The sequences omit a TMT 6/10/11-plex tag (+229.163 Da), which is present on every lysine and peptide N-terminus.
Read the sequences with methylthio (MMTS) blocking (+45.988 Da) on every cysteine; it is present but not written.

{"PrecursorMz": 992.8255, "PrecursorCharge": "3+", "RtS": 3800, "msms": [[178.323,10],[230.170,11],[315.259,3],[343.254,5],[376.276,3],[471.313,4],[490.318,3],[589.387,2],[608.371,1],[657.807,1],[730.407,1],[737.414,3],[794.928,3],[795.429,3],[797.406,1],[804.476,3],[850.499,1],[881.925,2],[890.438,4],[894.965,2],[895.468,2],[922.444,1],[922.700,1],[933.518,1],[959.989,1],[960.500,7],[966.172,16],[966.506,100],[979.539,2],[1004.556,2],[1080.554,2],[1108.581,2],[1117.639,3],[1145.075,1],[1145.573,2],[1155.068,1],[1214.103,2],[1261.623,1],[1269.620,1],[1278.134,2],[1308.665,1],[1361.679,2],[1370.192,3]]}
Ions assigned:
376.276 y_1
490.318 y_2
589.387 y_3
343.254 b_1
471.313 b_2
608.371 b_3
737.414 b_4
850.499 b_5
979.539 b_6
1108.581 b_7
1308.665 b_9
797.406 b_11^2+
890.438 b_13^2+
881.925 b_13-NH3^2+
315.259 a_1
230.170 whole tag
Matches: {"IQHELEEAEERADIAES[+79.9663]QVNK": "about even", "LQHELEEAEERADIAES[+79.9663]QVNK": "about even"}
Measured neutral mass: 2975.455 Da

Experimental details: Organism(s): Mus musculus. Cleavage enzyme: trypsin. The peptides were measured on Orbitrap Fusion Lumos.